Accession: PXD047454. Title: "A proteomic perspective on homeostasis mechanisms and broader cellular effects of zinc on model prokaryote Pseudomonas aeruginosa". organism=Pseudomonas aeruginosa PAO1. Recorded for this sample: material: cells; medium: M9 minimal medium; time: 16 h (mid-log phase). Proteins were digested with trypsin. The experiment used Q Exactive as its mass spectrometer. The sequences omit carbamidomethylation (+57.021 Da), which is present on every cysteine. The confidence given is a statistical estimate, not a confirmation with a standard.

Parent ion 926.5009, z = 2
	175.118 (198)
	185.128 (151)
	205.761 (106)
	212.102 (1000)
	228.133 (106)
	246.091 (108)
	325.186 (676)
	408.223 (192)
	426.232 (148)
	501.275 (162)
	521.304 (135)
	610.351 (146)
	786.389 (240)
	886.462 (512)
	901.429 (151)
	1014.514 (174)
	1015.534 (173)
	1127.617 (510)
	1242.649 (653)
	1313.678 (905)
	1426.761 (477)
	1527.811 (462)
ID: PNLTLADLQGEIQANVR (0.99)
Modified residues: none
Theoretical neutral mass: 1850.9850 Da
Protein match: Nicotinate-nucleotide pyrophosphorylase [carboxylating] (nadC, P30819)
Protein's organism: Pseudomonas aeruginosa
Precursor neutral mass: 1850.987 Da
Order taken from the database: P1-N2, G10-V16
Peak assignments:
212.102 b2
1313.678 y12
325.186 b3
1242.649 y11
886.462 y8
1127.617 y10
1426.761 y13
1527.811 y14
175.118 y1
408.223 b4-H2O
1014.514 y9
185.128 int LA
426.232 b4
610.351 b6
521.304 b5-H2O
228.133 int NL